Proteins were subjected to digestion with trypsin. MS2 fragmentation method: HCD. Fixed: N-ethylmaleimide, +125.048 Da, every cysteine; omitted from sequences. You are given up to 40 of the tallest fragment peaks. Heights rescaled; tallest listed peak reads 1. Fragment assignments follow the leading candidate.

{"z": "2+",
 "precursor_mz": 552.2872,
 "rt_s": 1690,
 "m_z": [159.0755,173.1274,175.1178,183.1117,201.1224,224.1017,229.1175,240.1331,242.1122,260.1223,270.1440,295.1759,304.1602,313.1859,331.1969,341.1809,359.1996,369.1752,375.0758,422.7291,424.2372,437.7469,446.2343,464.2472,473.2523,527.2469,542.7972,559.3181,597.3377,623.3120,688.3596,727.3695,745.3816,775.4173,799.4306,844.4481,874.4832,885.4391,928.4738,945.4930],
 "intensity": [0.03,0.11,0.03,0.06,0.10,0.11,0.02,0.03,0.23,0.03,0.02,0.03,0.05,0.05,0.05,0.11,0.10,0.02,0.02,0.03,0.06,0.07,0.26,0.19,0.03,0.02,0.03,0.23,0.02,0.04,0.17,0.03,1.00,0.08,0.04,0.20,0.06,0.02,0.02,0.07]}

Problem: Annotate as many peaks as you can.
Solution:
- y1 +R, 175.12
- y4 +SPS, 446.23
- y5 +I, 559.32
- y6 +E, 688.36
- y8 +VG, 844.45
- y8^2+, 422.73
- y9 +T, 945.49
- y9^2+, 473.25
- b2 +AS, 159.08
- b3 +T, 260.12
- y9-NH3, 928.47
- y9-H2O^2+, 464.25
- b3-H2O, 242.11
- b4-H2O, 341.18
- b6-H2O, 527.25
- b8-H2O, 727.37
- internal TV-CO, 173.13
- internal TV-H2O, 183.11
- internal TV, 201.12

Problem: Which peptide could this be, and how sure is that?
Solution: ASTVGEISPSR
Reliability: 99%

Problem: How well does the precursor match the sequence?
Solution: The calculated m/z is 552.2882, so the error is -1.8 ppm.